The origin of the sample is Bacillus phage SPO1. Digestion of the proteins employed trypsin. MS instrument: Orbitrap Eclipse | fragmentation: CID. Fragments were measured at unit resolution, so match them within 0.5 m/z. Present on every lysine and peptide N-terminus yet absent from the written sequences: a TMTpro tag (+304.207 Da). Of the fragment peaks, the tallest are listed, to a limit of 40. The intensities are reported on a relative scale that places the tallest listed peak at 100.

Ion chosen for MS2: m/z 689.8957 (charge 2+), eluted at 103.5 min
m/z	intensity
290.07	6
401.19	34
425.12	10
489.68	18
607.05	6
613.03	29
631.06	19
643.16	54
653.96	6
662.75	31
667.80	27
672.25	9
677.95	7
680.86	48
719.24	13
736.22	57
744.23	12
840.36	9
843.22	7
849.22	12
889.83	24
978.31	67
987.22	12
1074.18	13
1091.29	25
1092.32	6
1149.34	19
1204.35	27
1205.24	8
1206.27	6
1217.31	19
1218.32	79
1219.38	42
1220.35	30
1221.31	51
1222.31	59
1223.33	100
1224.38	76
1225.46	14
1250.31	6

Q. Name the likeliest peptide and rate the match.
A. {"SNTELELLR": "confident"}

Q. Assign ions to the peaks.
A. 401.19 y3+; 607.05 b3+; 643.16 y5+; 680.86 precursor-H2O++; 719.24 b4-NH3+; 736.22 b4+; 849.22 b5+; 978.31 b6+; 987.22 y8+; 1091.29 b7+; 1092.32 b7+ iso1; 1204.35 b8+; 1205.24 b8+ iso1

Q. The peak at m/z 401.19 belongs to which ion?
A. Assignment for m/z 401.19: y3+, i.e. the last 3 residues (LLR), charge 1+.

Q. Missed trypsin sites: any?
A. Missed sites: 0.

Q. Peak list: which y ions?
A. y3, y5 and y8.

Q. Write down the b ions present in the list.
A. b3, b4, b5, b6, b7 and b8.